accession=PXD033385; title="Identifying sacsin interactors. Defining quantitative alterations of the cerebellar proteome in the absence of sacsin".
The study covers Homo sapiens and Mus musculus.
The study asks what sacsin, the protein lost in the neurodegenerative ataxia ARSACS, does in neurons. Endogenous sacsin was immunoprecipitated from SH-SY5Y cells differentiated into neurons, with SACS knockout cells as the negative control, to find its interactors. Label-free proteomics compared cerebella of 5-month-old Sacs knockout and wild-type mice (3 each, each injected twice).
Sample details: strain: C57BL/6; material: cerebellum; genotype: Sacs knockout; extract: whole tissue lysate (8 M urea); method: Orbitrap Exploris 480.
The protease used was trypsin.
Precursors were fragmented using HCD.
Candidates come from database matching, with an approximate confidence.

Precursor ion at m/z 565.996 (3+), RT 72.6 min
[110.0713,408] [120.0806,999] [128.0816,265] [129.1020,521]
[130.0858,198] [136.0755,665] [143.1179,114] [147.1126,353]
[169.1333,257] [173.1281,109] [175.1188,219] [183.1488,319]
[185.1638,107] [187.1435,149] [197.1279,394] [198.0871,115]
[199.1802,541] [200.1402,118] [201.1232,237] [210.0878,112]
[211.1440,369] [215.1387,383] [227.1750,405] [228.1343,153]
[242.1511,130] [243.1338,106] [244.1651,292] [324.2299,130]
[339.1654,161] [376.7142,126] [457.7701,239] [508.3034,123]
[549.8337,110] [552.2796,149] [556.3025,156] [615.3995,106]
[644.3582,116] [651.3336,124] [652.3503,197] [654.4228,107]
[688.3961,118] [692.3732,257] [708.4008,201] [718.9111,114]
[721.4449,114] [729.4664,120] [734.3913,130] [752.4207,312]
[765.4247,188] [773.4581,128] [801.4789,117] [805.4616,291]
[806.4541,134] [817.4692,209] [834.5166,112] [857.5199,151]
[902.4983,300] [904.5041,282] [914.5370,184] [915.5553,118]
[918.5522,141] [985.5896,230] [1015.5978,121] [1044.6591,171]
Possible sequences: {"ELQNLIQELLQARK": 0.90}
Modifications: none | Monoisotopic mass: 1694.9679 Da | Backbone bonds with an ion: 5 of 13 | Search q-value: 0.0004 | Organism: Mus musculus | Observed mass: 1694.966 Da
Peak annotations:
- y1-18, 129.10
- y1-17, 130.09
- y1, 147.11
- a2, 215.14
- b2, 243.13
- y9^2, 549.83
- y5, 615.40
- y12-17^2, 718.91
- y7, 857.52